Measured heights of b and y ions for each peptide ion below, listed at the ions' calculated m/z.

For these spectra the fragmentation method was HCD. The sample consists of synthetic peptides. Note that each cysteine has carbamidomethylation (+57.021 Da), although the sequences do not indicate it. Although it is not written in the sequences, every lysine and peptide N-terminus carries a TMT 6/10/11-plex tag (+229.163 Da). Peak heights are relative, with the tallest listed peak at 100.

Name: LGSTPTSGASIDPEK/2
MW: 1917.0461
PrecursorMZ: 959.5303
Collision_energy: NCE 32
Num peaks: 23
343.254 9 b1
376.276 17 y1
400.276 4 b2
487.308 8 b3
505.318 2 y2
588.355 20 b4
602.371 100 y3
665.856 1 y11^2
717.398 7 y4
786.456 3 b6
830.482 1 y5
873.488 2 b7
917.514 3 y6
930.509 2 b8
1001.547 3 b9
1045.573 2 y8
1088.578 3 b10
1132.605 2 y9
1201.663 2 b11
1316.690 27 b12
1330.705 6 y11
1542.785 1 b14
1575.806 2 y14

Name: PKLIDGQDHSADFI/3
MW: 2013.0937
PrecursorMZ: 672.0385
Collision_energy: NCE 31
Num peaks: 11
279.170 20 y2
399.286 10 b3^2
455.828 20 b4^2
513.342 50 b5^2
605.882 10 b7^2
663.395 100 b8^2
689.325 5 y6
731.925 40 b9^2
775.441 10 b10^2
810.959 10 b11^2
868.473 25 b12^2

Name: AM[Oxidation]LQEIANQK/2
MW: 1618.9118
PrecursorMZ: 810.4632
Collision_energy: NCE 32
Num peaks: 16
301.207 69 b1
376.276 68 y1
448.243 32 b2
504.334 38 y2
561.327 14 b3
618.377 59 y3
689.414 100 y4
802.498 61 y5
818.428 32 b5
931.541 62 y6
1002.549 11 b7
1059.600 37 y7
1116.592 7 b8
1172.684 25 y8
1244.651 6 b9
1319.719 5 y9

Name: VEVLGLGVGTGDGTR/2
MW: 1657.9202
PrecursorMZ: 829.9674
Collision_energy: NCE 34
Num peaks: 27
175.119 14 y1
276.167 1 y2
329.239 28 b1
333.188 100 y3
448.215 1 y4
458.281 47 b2
505.237 3 y5
557.350 33 b3
606.284 1 y6
663.306 7 y7
670.434 27 b4
727.455 21 b5
762.374 4 y8
819.396 16 y9
840.539 19 b6
897.561 16 b7
932.480 5 y10
989.501 23 y11
996.629 12 b8
1053.651 3 b9
1102.585 19 y12
1154.698 2 b10
1201.654 15 y13
1326.747 20 b12
1330.696 19 y14
1383.768 1 b13
1484.816 3 b14

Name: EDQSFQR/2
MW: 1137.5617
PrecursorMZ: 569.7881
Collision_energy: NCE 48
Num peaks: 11
175.119 100 y1
303.178 9 y2
359.213 26 b1
450.246 7 y3
474.240 94 b2
537.278 8 y4
602.298 51 b3
665.337 44 y5
689.330 42 b4
780.363 13 y6
836.399 6 b5

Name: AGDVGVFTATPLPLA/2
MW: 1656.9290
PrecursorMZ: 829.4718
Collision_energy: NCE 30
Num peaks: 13
203.139 12 y2
300.192 100 y3
413.276 3 y4
473.256 9 b3
510.329 14 y5
572.324 7 b4
629.346 7 b5
728.414 32 b6
875.482 19 b7
976.530 10 b8
1047.567 15 b9
1148.615 32 b10
1358.752 28 b12